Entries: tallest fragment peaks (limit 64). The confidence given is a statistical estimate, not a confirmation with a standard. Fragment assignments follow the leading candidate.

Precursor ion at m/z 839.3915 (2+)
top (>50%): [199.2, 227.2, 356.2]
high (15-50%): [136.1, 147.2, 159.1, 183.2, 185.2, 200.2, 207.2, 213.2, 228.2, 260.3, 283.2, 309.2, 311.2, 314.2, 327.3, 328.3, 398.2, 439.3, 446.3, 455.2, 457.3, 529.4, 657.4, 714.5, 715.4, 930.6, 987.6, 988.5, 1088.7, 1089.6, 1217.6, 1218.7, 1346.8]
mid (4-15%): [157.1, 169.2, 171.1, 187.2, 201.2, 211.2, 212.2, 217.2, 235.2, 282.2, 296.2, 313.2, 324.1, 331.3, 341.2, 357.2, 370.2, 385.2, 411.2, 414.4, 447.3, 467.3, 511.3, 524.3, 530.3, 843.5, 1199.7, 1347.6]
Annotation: 1088.7 = y10; 987.6 = y9; 714.5 = y6; 159.1 = W immonium; 147.2 = y1; 1217.6 = y11; 207.2 = a2; 260.3 = y2; 988.5 = y9 isotope; 1089.6 = y10 isotope; 657.4 = y5; 314.2 = b3-18; 930.6 = y8; 446.3 = y3; 1218.7 = y11 isotope; 1346.8 = y12; 715.4 = y6 isotope; 217.2 = b2-18; 235.2 = b2; 843.5 = y7; 1347.6 = y12 isotope; 1199.7 = y11-18
Plausible peptides:
- FSPEETGSEGPNWLK (confidence 99%)
Modified residues: none; Formula: C75H108N18O26; Monoisotopic mass: 1676.7682 Da; Explained intensity: 38%; Bonds covered: 12 of 14; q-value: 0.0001; Precursor neutral mass: 1676.768 Da; Order not shown by the fragments: F1-S2, P11-N12

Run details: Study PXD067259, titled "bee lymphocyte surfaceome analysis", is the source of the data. organism=Apis mellifera. Experimental condition: material: hemocytes; extract: cell-surface tryptic shaving peptides. The protein sample was treated with trypsin for digestion. Mass spectrometer: Orbitrap Exploris 240. Fragmentation method: HCD. The fragment scans are low resolution (about ±0.5 m/z).